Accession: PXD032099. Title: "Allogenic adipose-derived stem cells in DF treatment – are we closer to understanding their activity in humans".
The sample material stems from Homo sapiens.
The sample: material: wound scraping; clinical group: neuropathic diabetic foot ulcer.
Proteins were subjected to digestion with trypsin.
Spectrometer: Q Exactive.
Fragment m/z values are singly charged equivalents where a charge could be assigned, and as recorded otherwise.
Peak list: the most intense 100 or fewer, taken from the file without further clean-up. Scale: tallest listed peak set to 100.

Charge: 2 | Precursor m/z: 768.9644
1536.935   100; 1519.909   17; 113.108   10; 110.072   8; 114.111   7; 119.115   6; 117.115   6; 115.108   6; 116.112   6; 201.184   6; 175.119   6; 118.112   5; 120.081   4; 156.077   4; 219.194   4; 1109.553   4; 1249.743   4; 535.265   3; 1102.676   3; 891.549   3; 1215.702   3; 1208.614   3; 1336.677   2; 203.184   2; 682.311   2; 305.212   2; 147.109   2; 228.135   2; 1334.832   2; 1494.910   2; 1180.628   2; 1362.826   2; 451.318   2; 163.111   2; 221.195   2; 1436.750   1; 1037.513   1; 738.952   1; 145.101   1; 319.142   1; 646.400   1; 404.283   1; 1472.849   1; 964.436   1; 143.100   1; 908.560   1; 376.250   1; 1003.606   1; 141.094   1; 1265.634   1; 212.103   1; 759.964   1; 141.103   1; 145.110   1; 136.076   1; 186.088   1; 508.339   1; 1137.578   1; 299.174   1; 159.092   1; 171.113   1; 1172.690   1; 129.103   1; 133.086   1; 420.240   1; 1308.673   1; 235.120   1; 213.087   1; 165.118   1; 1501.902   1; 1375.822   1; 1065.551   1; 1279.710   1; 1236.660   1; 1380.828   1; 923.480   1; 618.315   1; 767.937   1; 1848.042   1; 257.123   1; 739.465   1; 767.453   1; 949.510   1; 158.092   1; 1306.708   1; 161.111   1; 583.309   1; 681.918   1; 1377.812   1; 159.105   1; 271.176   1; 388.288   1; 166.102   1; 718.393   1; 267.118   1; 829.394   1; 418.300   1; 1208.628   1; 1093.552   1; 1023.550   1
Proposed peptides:
1. (+304.21)-ANRPFLVFIR (0.80)
Neutral mass: 1535.914 Da
Peak assignments:
mz,ion
113.108,tag reporter
114.111,tag reporter
115.108,tag reporter
116.112,tag reporter
117.115,tag reporter
118.112,tag reporter
119.115,tag reporter
158.092,y1-NH3
175.119,y1
271.176,y2-NH3
305.212,whole tag
376.250,b1
646.400,b3
681.918,b9^2
759.964,precursor-H2O^2
891.549,y7
1003.606,b6
1102.676,b7
1249.743,b8
1334.832,a9
1362.826,b9
1536.935,precursor